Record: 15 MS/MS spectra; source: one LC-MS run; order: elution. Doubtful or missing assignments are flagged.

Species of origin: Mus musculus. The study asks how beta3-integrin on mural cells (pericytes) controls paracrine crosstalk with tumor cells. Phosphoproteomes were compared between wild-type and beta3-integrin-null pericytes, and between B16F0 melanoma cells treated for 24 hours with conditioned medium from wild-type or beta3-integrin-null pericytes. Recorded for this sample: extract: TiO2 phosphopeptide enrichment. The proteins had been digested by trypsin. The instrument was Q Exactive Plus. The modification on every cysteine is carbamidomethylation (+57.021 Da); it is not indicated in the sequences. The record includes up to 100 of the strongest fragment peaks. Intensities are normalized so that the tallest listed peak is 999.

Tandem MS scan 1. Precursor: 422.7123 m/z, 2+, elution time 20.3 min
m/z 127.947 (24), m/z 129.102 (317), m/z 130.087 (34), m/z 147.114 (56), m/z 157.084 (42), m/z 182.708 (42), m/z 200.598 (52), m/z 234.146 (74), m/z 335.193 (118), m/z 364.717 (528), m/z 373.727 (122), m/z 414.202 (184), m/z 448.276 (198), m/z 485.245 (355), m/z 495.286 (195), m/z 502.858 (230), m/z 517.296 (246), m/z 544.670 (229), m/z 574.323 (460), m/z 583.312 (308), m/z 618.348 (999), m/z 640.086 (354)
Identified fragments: [(618.348, "y_6-H3PO4"), (129.102, "y_1-H2O"), (517.296, "y_5-H3PO4"), (448.276, "y_4"), (414.202, "prec-NH3 2+"), (373.727, "prec-H3PO4 2+"), (335.193, "y_3"), (234.146, "y_2"), (147.114, "y_1"), (130.087, "y_1-NH3")]
Candidate sequences: {"KTS(+79.97)LTSK": "fairly confident, 90%", "KT(+79.97)SLTSK": "doubtful, 10%"}
Mods: phosphorylation on S3
Intensity explained: 45%
Stretches of unproven order: K1-S3

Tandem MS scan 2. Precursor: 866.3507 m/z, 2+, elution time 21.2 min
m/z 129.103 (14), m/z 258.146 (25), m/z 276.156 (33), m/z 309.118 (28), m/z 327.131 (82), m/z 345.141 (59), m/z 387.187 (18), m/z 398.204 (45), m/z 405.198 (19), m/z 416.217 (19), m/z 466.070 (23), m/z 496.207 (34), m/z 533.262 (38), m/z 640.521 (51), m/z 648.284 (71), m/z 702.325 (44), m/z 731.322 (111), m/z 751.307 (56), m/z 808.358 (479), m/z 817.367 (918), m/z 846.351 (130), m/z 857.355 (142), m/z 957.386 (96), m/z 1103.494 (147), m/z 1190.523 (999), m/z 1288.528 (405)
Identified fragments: [(1190.523, "y_10-H3PO4"), (817.367, "prec-H3PO4 2+"), (1103.494, "y_9-H3PO4"), (857.355, "prec-H2O 2+"), (846.351, "y_7-H3PO4"), (731.322, "y_6-H3PO4"), (327.131, "b_3-H2O"), (648.284, "y_5"), (345.141, "b_3"), (751.307, "y_12 2+"), (702.325, "y_12-H3PO4 2+"), (533.262, "y_4"), (276.156, "y_2"), (258.146, "y_2-H2O"), (405.198, "y_3"), (387.187, "y_3-H2O"), (129.103, "y_1-H2O")]
Candidate sequences: {"ETNVSKEDT(+79.97)DQEEK": "confident, 99%"}
Mods: phosphorylation on T9
Intensity explained: 71%
Taxon: Mus musculus
Stretches of unproven order: E1-T2, V4-T9, E13-K14

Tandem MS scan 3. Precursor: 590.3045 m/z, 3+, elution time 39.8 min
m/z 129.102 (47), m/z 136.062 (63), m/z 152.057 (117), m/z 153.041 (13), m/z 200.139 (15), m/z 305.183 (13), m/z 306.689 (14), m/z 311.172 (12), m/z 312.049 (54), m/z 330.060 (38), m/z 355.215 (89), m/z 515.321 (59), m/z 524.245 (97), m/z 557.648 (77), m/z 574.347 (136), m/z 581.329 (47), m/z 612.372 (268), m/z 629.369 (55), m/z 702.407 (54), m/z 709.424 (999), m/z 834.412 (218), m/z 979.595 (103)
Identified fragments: [(709.424, "y_7"), (612.372, "y_6"), (834.412, "b_10-H3PO4"), (574.347, "y_12 2+"), (979.595, "y_10"), (524.245, "b_6-H3PO4"), (355.215, "y_7 2+"), (557.648, "prec-H3PO4 3+"), (515.321, "y_5"), (629.369, "y_13-H2O 2+"), (702.407, "y_15 2+"), (129.102, "y_1-H2O"), (200.139, "y_2-H2O"), (306.689, "y_6 2+"), (305.183, "y_3"), (311.172, "int. PAAA")]
Candidate sequences: {"S(+79.97)PTGAQPAAAKPPPLSAK": "leaning, 80%", "SPT(+79.97)GAQPAAAKPPPLSAK": "doubtful, 5%"}
Taxon: Mus musculus

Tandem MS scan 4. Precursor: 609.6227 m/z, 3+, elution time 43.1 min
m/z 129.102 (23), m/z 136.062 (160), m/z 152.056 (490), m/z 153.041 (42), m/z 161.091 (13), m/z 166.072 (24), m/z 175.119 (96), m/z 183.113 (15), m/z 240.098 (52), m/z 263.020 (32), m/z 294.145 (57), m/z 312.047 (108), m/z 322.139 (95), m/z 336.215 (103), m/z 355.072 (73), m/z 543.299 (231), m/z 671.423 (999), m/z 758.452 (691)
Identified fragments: [(671.423, "y_6"), (758.452, "y_7"), (543.299, "y_10 2+"), (336.215, "y_6 2+"), (175.119, "y_1"), (161.091, "a_2")]
Candidate sequences: {"STS(+79.97)IDTGPTESPASLKR": "doubtful, 30%", "S(+79.97)TSIDTGPTESPASLKR": "doubtful, 30%", "ST(+79.97)SIDTGPTESPASLKR": "doubtful, 15%", "STSIDT(+79.97)GPTESPASLKR": "doubtful, 10%"}
Taxon: Mus musculus

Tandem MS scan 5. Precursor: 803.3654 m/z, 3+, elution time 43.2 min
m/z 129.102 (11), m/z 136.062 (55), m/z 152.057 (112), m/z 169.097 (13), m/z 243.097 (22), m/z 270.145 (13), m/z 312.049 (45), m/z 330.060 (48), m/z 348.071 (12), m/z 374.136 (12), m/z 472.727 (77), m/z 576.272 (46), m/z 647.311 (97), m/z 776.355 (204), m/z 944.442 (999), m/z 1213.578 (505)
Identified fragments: [(944.442, "y_9"), (1213.578, "y_12"), (776.355, "y_7"), (647.311, "y_6"), (472.727, "y_9 2+"), (576.272, "y_5"), (243.097, "b_2"), (270.145, "int. PAT"), (169.097, "int. PA"), (374.136, "b_3")]
Candidate sequences: {"(+42.01)-AEMKS(+79.97)PTKAEPATPAEAAQSDR": "leaning, 80%", "(+42.01)-AEMKSPT(+79.97)KAEPATPAEAAQSDR": "doubtful, 10%"}
Taxon: Mus musculus

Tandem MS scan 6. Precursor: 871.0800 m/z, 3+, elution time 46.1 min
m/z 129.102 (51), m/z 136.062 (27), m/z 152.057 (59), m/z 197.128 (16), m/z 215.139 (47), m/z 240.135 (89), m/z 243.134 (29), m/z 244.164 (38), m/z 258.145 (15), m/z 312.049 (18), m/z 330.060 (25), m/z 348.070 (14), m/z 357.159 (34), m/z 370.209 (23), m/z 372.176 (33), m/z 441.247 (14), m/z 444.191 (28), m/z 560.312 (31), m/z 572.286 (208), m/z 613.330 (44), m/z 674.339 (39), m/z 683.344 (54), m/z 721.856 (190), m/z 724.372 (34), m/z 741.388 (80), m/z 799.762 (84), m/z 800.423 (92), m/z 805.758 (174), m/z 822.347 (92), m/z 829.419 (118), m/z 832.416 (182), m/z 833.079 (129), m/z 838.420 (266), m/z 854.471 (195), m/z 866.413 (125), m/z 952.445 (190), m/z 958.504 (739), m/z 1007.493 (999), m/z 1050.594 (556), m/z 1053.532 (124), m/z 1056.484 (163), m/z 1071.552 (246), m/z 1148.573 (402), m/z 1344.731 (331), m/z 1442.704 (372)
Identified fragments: [(1007.493, "y_19-H3PO4 2+"), (1050.594, "y_11-H3PO4"), (1148.573, "y_11"), (1442.704, "y_14-H3PO4"), (838.420, "prec-H3PO4 3+"), (1071.552, "b_9"), (572.286, "int. PMQSK"), (854.471, "y_9-H3PO4"), (952.445, "y_9"), (721.856, "y_14-H3PO4 2+"), (1056.484, "y_19 2+"), (1053.532, "b_9-H2O"), (829.419, "y_16-H3PO4 2+"), (822.347, "y_8-NH3"), (240.135, "int. EK-H2O"), (741.388, "y_8-H3PO4"), (683.344, "b_12-H3PO4 2+"), (129.102, "y_1-H2O"), (215.139, "a_2"), (613.330, "y_7-H3PO4"), (244.164, "y_2"), (357.159, "int. PMQ"), (372.176, "b_3"), (243.134, "b_2"), (444.191, "int. PMQS"), (370.209, "y_4-H3PO4"), (197.128, "int. PV"), (258.145, "int. EK"), (441.247, "y_5-H3PO4")]
Candidate sequences: {"ELEKPMQSKPQS(+79.97)PVIQATAGS(+79.97)PK": "fairly confident, 95%"}
Mods: phosphorylation on S12 and phosphorylation on S21
Intensity explained: 69%
Taxon: Mus musculus
Stretches of unproven order: E1-L2, P5-K9, P10-S12, P13-V14, I15-S21, P22-K23

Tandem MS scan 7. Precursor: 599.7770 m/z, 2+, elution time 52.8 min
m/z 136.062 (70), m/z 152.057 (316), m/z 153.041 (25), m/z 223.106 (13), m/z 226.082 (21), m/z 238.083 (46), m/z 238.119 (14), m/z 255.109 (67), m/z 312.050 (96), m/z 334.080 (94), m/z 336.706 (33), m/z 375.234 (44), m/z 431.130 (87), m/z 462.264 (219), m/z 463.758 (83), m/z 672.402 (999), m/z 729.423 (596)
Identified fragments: [(672.402, "y_6"), (729.423, "y_7"), (462.264, "y_4"), (463.758, "y_9-H3PO4 2+"), (375.234, "y_3"), (336.706, "y_6 2+")]
Candidate sequences: {"SSS(+79.97)QGPLSSIR": "tentative, 55%", "SS(+79.97)SQGPLSSIR": "doubtful, 30%", "S(+79.97)SSQGPLSSIR": "doubtful, 15%"}
Taxon: Mus musculus

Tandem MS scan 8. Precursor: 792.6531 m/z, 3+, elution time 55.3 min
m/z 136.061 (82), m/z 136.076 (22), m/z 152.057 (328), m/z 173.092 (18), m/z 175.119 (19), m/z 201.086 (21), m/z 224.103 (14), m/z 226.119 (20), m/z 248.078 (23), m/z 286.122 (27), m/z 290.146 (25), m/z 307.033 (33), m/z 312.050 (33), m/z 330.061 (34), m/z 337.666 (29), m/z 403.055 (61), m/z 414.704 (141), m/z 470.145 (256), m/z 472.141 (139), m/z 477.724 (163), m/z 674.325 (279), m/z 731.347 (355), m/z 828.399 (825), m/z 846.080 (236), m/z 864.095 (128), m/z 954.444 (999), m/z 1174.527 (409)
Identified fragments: [(954.444, "y_9-H3PO4"), (828.399, "y_7"), (1174.527, "y_11-H3PO4"), (731.347, "y_6"), (674.325, "y_5"), (477.724, "y_9-H3PO4 2+"), (414.704, "y_7 2+"), (337.666, "y_5 2+"), (290.146, "y_2"), (136.076, "imm. Y"), (201.086, "b_2"), (175.119, "y_1"), (173.092, "a_2")]
Candidate sequences: {"AEENNSGVESSGYGS(+79.97)PGPTWDR": "fairly confident, 90%"}
Mods: phosphorylation on S15
Intensity explained: 70%
Taxon: Mus musculus
Stretches of unproven order: A1-E2, E3-S15, P18-W20

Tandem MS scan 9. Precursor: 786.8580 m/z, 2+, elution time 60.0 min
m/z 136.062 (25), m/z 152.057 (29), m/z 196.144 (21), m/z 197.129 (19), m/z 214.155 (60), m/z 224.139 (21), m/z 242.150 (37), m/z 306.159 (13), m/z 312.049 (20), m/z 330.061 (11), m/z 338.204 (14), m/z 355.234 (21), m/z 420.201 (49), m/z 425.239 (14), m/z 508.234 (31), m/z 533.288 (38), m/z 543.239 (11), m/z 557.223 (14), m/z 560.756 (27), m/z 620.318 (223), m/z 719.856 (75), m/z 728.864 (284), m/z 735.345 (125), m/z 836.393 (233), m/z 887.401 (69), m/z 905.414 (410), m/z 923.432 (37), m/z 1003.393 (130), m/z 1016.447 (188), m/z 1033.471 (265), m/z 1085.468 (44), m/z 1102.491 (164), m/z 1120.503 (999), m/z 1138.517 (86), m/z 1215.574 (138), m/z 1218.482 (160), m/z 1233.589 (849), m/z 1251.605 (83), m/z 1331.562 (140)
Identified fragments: [(1120.503, "y_10-H3PO4"), (1233.589, "y_11-H3PO4"), (905.414, "y_8-H3PO4"), (1033.471, "y_9-H3PO4"), (836.393, "y_7"), (620.318, "y_5"), (1218.482, "y_10"), (1331.562, "y_11"), (1003.393, "y_8"), (735.345, "y_6"), (214.155, "a_2"), (420.201, "y_3"), (533.288, "y_4"), (242.150, "b_2"), (560.756, "y_10-H3PO4 2+"), (224.139, "b_2-H2O"), (355.234, "b_3"), (425.239, "b_4-NH3"), (557.223, "y_9-H2O 2+"), (338.204, "b_3-NH3"), (306.159, "y_2")]
Candidate sequences: {"QILSQS(+79.97)TDSLNMR": "fairly confident, 95%"}
Mods: phosphorylation on S6
Intensity explained: 74%
Taxon: Mus musculus
Stretches of unproven order: Q1-I2, S4-Q5, M12-R13

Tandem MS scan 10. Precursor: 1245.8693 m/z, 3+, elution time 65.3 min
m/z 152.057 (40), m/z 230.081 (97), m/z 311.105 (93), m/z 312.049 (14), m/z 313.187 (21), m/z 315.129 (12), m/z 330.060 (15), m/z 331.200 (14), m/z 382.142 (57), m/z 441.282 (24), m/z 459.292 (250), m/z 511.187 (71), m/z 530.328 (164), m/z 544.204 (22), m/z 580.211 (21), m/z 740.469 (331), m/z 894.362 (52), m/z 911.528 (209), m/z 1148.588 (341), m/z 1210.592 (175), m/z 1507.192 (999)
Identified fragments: [(1507.192, "y_28-H3PO4 2+"), (740.469, "y_7"), (459.292, "y_4"), (911.528, "y_9"), (530.328, "y_5"), (311.105, "b_2"), (511.187, "b_4"), (382.142, "b_3"), (894.362, "b_8"), (441.282, "y_4-H2O"), (313.187, "int. PSK"), (315.129, "int. AEN")]
Candidate sequences: {"YM(+15.99)AENPTAGVVQEEEEDNLEYDS(+79.97)DGNPIAPSKK": "leaning, 75%", "YM(+15.99)AENPTAGVVQEEEEDNLEY(+79.97)DSDGNPIAPSKK": "doubtful, 10%", "YM(+15.99)AENPT(+79.97)AGVVQEEEEDNLEYDSDGNPIAPSKK": "doubtful, 5%"}
Taxon: Mus musculus

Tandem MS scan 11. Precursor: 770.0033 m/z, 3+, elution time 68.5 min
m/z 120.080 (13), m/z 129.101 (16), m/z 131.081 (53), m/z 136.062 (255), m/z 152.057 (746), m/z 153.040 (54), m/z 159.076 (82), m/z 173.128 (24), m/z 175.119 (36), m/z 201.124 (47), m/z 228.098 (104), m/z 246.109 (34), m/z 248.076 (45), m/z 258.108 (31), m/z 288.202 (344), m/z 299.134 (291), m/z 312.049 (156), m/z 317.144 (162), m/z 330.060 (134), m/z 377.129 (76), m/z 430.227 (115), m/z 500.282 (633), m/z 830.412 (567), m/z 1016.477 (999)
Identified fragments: [(1016.477, "y_9-H3PO4"), (500.282, "y_4"), (830.412, "y_7-H3PO4"), (288.202, "y_2"), (299.134, "b_4-H2O"), (317.144, "b_4"), (430.227, "b_5"), (228.098, "b_3-H2O"), (159.076, "b_2"), (377.129, "int. SSDS"), (131.081, "a_2"), (201.124, "int. IS"), (175.119, "y_1"), (246.109, "b_3"), (173.128, "int. IS-CO"), (120.080, "imm. F")]
Candidate sequences: {"SASAISSDSISTSADNFS(+79.97)PDLR": "fairly confident, 90%"}
Mods: phosphorylation on S18
Intensity explained: 71%
Taxon: Mus musculus
Stretches of unproven order: S1-A2, S6-S18, P19-D20

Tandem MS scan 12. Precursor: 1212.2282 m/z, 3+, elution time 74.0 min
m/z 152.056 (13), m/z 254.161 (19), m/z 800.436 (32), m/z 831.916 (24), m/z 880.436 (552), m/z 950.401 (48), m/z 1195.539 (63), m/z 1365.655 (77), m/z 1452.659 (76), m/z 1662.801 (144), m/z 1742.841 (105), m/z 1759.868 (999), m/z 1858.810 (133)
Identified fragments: [(1759.868, "y_17"), (880.436, "y_17 2+"), (1662.801, "y_16"), (1858.810, "b_17-NH3"), (1742.841, "y_17-NH3"), (1365.655, "y_13"), (1452.659, "y_14"), (1195.539, "y_11"), (950.401, "b_8"), (831.916, "y_16 2+"), (254.161, "b_2")]
Candidate sequences: {"RPS(+79.97)QSSQVSESSLSSFTPPLSGINTSESLESNSK": "doubtful, 15%", "RPSQSS(+79.97)QVSESSLSSFTPPLSGINTSESLESNSK": "doubtful, 15%", "RPSQS(+79.97)SQVSESSLSSFTPPLSGINTSESLESNSK": "doubtful, 15%"}

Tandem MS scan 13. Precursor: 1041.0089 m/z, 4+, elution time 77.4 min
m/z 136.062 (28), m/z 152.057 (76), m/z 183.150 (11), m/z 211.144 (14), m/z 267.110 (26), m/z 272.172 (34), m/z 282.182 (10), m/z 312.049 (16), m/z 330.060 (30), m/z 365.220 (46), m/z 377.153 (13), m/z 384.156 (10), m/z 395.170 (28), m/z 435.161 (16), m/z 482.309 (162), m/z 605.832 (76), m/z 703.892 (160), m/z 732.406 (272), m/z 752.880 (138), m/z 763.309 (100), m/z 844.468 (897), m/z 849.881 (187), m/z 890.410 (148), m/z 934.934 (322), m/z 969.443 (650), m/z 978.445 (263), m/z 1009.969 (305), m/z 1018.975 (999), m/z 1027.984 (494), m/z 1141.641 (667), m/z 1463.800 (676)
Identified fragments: [(1018.975, "b_20-H2O 2+"), (844.468, "y_7"), (1463.800, "y_14-H3PO4"), (1141.641, "y_10"), (969.443, "b_19-H2O 2+"), (1027.984, "b_20 2+"), (934.934, "b_18 2+"), (732.406, "y_14-H3PO4 2+"), (978.445, "b_19 2+"), (849.881, "b_16 2+"), (482.309, "y_4"), (703.892, "y_13-H3PO4 2+"), (890.410, "b_17-H2O 2+"), (752.880, "y_13 2+"), (763.309, "b_6-H2O"), (605.832, "y_11-H3PO4 2+"), (272.172, "y_2"), (395.170, "b_3"), (267.110, "b_2"), (211.144, "int. PI"), (377.153, "b_3-H2O"), (183.150, "int. PI-CO"), (282.182, "int. PIA")]
Candidate sequences: {"EHQEQEPELGGAHAANVASVPIATYGPVS(+79.97)PTVSFQPLPR": "fairly confident, 90%"}
Mods: phosphorylation on S29
Intensity explained: 92%
Taxon: Mus musculus
Stretches of unproven order: E1-H2, E4-N16, V17-A18, P21-G26, P27-S29, P30-V32, S33-Q35, P36-L37, P38-R39

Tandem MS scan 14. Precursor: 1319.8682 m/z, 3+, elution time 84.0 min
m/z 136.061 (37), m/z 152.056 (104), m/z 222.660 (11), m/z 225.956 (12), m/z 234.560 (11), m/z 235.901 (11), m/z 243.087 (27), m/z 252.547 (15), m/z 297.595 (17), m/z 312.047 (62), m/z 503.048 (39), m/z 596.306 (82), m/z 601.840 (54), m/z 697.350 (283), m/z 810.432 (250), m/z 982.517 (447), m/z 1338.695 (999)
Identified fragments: [(1338.695, "y_12"), (982.517, "y_9"), (697.350, "y_6"), (810.432, "y_7"), (596.306, "y_5")]
Candidate sequences: {"KGELM(+15.99)ENDQDAMEYS(+79.97)S(+79.97)EEEEVDLQTALTGYQTK": "doubtful, 25%", "KGELM(+15.99)ENDQDAMEY(+79.97)S(+79.97)SEEEEVDLQTALTGYQTK": "doubtful, 10%", "KGELMENDQDAM(+15.99)EY(+79.97)S(+79.97)SEEEEVDLQTALTGYQTK": "doubtful, 10%", "KGELM(+15.99)ENDQDAMEY(+79.97)SS(+79.97)EEEEVDLQTALTGYQTK": "doubtful, 10%"}

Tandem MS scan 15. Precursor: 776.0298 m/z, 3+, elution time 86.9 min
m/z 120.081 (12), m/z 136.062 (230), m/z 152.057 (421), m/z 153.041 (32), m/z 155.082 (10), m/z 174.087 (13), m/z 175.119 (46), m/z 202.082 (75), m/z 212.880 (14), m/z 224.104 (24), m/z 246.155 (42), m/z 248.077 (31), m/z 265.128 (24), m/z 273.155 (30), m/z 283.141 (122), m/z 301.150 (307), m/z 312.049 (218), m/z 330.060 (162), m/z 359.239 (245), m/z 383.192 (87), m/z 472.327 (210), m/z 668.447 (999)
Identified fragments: [(668.447, "y_6"), (301.150, "b_3"), (359.239, "y_3"), (472.327, "y_4"), (283.141, "b_3-H2O"), (383.192, "int. DPGL"), (202.082, "b_2"), (175.119, "y_1"), (246.155, "y_2"), (273.155, "a_3"), (174.087, "a_2"), (155.082, "int. PG")]
Candidate sequences: {"NSVLSDPGLDS(+79.97)PQTS(+79.97)PVILAR": "tentative, 60%", "NSVLS(+79.97)DPGLDSPQTS(+79.97)PVILAR": "doubtful, 15%", "NSVLS(+79.97)DPGLDS(+79.97)PQTSPVILAR": "doubtful, 5%"}